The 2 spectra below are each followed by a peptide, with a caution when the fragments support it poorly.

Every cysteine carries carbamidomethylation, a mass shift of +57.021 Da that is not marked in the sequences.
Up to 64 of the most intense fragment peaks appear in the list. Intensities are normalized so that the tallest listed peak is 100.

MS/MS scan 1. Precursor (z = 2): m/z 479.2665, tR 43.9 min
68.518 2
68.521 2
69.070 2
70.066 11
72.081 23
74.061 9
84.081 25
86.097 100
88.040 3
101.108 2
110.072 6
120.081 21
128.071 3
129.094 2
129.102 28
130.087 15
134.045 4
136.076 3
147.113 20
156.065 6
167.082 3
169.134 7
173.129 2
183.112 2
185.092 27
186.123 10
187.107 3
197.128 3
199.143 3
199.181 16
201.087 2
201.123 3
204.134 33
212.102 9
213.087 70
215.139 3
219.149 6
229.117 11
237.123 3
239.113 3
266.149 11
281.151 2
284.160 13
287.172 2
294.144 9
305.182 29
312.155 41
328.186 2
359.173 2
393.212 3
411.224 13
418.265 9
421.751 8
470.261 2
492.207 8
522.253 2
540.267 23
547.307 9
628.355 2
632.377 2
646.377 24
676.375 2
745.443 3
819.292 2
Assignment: VPDVELKSA, probability 98%
Calculated monoisotopic mass: 956.5179 Da
Precursor error: +0.6 ppm
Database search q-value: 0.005
Ions assigned: 305.182 y3; 418.265 y4; 547.307 y5; 646.377 y6; 197.128 b2; 312.155 b3; 411.224 b4; 540.267 b5; 287.172 y3-H2O; 201.123 y4-NH3^2; 294.144 b3-H2O; 393.212 b4-H2O; 522.253 b5-H2O; 169.134 a2; 284.160 a3; 470.261 p-H2O^2; 185.092 internal-PD-CO; 213.087 internal-PD; 229.117 internal-VE; 70.066 immonium P; 72.081 immonium V; 84.081 immonium K-NH3; 86.097 immonium L/I; 88.040 immonium D; 101.108 immonium K

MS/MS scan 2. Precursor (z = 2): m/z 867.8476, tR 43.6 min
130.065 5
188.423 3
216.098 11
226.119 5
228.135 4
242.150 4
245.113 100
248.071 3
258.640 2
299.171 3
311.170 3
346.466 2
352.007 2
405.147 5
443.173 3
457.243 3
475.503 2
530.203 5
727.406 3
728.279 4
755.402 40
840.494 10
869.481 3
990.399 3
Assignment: SQSCGPQPSWGASCPE, probability 80%
Ions assigned: 245.113 y2; 405.147 y3; 990.399 y9; 216.098 b2; 728.279 b7-NH3; 226.119 internal-PQ; 248.071 internal-SC; 443.173 internal-CGPQ

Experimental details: Cleavage enzyme: trypsin. Source instrument: Q Exactive.